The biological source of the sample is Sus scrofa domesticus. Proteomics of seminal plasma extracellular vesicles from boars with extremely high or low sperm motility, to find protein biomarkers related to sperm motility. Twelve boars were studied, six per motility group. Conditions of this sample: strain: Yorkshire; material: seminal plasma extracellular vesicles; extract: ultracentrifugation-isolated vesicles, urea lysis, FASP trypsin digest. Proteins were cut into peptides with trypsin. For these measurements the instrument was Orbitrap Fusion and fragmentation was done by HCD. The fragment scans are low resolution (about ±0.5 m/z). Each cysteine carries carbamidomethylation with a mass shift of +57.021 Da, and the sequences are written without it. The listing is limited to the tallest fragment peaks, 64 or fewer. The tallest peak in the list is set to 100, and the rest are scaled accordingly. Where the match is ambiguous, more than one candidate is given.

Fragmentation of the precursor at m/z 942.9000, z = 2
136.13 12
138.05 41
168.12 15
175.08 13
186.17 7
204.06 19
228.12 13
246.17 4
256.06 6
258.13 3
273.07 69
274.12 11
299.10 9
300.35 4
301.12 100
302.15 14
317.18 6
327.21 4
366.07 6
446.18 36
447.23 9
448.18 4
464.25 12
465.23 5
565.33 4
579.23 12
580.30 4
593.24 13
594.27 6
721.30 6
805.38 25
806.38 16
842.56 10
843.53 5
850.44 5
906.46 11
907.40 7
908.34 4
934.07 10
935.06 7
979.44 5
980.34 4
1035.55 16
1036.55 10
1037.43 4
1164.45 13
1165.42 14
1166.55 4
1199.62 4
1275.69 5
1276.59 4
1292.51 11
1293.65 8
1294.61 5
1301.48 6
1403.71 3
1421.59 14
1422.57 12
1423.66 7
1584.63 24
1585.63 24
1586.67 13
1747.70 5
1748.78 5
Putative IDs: {"HYYEQEETPEMMAAR": "99%"}
Elemental formula: C80H117N21O28S2
Calculated mass: 1883.7818 Da
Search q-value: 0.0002
Peak labels:
175.08  y1
246.17  y2
317.18  y3
448.18  y4
579.23  y5
805.38  y7
906.46  y8
1035.55  y9
1164.45  y10
1292.51  y11
1421.59  y12
1584.63  y13
1747.70  y14
301.12  b2
464.25  b3
593.24  b4
721.30  b5
850.44  b6
979.44  b7
228.12  y2-H2O
299.10  y3-H2O
1403.71  y12-H2O
446.18  b3-H2O
273.07  a2
565.33  a4
934.07  prec-H2O++
136.13  imm. Y
447.23  b3-H2O isotope
465.23  b3 isotope
580.30  y5 isotope
594.27  b4 isotope
806.38  y7 isotope
907.40  y8 isotope
1036.55  y9 isotope
1293.65  y11 isotope
1422.57  y12 isotope
1585.63  y13 isotope
1748.78  y14 isotope